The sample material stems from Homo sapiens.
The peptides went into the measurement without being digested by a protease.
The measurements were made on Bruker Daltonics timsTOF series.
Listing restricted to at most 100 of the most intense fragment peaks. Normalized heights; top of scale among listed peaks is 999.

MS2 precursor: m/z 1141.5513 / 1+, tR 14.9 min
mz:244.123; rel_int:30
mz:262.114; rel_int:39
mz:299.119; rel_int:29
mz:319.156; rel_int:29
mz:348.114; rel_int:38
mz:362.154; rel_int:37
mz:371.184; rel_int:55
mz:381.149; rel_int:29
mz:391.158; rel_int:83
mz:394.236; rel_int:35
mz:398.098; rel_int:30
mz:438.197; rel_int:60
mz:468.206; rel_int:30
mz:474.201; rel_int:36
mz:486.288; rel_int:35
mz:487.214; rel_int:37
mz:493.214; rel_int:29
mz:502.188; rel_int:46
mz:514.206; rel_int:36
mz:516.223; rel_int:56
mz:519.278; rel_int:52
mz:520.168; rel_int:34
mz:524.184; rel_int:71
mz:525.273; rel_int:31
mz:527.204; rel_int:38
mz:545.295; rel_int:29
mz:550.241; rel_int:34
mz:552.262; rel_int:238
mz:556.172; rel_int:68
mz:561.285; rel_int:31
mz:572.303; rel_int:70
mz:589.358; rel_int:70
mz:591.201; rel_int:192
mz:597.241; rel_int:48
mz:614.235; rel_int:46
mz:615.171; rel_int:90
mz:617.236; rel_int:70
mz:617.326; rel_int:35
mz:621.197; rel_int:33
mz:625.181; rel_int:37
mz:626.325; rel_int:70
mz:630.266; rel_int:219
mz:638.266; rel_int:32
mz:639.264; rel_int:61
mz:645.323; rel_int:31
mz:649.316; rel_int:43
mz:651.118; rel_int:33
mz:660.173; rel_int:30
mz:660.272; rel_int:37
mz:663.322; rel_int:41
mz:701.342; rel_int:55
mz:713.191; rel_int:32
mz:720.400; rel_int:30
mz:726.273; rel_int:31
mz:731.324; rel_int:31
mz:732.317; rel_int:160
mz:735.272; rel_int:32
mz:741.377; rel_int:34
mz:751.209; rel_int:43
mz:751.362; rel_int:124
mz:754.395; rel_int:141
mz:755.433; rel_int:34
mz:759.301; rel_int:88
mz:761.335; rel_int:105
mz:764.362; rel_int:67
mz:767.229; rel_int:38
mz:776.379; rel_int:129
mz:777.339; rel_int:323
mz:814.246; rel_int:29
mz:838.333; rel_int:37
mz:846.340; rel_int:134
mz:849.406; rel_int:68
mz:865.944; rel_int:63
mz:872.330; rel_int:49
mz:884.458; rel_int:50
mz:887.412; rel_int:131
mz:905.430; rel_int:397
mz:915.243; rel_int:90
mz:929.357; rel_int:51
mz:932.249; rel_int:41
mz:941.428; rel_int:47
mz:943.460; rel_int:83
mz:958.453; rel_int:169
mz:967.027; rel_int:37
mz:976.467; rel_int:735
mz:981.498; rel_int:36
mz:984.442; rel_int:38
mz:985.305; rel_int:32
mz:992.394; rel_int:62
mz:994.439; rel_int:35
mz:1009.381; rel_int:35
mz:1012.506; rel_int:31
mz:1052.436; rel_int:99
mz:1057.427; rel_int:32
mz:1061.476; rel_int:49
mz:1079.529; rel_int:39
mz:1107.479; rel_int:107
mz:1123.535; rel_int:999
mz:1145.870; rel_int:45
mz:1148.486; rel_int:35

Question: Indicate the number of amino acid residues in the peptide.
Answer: It has 9 residues.

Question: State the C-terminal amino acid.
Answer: F, that is, phenylalanine.

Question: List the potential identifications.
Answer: EEEKNFKAF, probability 99%

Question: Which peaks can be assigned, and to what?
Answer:
m/z 262.11: int. NF
m/z 516.22: b4
m/z 626.33: y5
m/z 630.27: b5
m/z 777.34: b6
m/z 887.41: b7-H2O
m/z 905.43: b7
m/z 958.45: b8-H2O
m/z 976.47: b8
m/z 1012.51: y8
m/z 1123.54: parent-H2O